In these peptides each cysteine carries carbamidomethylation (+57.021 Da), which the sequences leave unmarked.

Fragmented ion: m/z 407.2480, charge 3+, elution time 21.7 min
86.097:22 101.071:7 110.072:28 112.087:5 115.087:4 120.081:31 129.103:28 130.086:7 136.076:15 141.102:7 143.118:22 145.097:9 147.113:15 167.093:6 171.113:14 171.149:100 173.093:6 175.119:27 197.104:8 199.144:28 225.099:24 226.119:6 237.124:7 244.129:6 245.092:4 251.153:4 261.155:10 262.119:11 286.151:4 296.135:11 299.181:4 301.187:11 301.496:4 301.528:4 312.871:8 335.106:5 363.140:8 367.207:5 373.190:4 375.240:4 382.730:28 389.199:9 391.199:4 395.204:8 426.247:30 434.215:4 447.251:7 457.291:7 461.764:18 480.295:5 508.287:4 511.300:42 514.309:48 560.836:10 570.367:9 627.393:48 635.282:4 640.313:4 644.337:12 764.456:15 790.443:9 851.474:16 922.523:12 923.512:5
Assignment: not identified
Neutral mass: 1218.722 Da

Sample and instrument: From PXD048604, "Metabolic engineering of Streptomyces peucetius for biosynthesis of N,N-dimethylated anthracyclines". The sample was prepared from Streptomyces peucetius subsp. caesius. The digestion used trypsin. Instrument: Q Exactive HF, HCD.